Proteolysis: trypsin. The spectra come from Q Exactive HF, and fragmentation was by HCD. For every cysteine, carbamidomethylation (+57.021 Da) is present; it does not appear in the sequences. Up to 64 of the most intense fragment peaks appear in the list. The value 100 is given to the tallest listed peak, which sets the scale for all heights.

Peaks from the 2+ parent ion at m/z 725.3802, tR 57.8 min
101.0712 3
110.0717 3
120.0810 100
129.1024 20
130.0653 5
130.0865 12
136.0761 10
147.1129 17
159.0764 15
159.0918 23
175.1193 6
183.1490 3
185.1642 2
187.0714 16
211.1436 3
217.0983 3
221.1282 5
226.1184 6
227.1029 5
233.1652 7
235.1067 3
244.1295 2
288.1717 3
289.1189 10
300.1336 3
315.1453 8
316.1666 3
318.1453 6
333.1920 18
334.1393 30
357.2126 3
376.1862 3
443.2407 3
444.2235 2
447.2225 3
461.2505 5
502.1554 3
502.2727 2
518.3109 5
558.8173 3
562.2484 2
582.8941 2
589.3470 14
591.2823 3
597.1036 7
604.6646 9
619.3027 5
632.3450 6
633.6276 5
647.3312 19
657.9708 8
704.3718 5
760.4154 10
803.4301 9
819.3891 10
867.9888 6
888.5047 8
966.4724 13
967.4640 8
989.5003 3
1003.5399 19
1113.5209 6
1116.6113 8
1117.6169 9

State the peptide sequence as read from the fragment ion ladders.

With m/z 725.3802 and charge 2+, the precursor has a neutral mass of 1448.746 Da.

We read the y series from the C-terminus, starting from water plus a proton (19.018):
y1 147.1129: +128.0951 = K
y2 333.1920: +186.0791 = W
y3 461.2505: +128.0585 = Q
y4 647.3312: +186.0807 = W
y5 760.4154: +113.0842 = L/I
y6 888.5047: +128.0893 = K
y7 1003.5399: +115.0352 = D
y8 1116.6113: +113.0714 = L/I
Final y -> MH+: 333.14 = a mass that would fit F + W

b series from the N-terminal end, starting value H+ (1.007):
b? 187.0714: +186.0641 = a mass that would fit W, or A + D, or E + G
b? 334.1393: +147.0679 = F
b? 447.2225: +113.0832 = L/I
b? 562.2484: +115.0259 = D
b? 803.4301: +241.1817 = a mass that would fit K + L/I
b? 989.5003: +186.0702 = W
Whole peptide (MH+, less water) minus the last b ion: 442.24 = an open gap

These singly charged ions give only part of the sequence: (186.0641 Da)FLDKLWQWK. Read L as L or I.

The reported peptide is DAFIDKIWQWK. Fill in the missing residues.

186.0641: DA, 186.064 by calculation
The whole peptide comes to 1448.745 Da, against 1448.746 measured.

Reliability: confident
Assignments:
147.1129,y1
333.1920,y2
461.2505,y3
647.3312,y4
760.4154,y5
888.5047,y6
1003.5399,y7
502.2727,y7++
1116.6113,y8
558.8173,y8++
632.3450,y9++
187.0714,b2
334.1393,b3
447.2225,b4
562.2484,b5
803.4301,b7
989.5003,b8
129.1024,y1-H2O
130.0865,y1-NH3
316.1666,y2-NH3
443.2407,y3-H2O
444.2235,y3-NH3
159.0764,a2
244.1295,int DK
315.1453,int WQ
357.2126,int IDK
376.1862,int FID
101.0712,Imm-Q
120.0810,Imm-F
159.0918,Imm-W
1117.6169,y8 isotope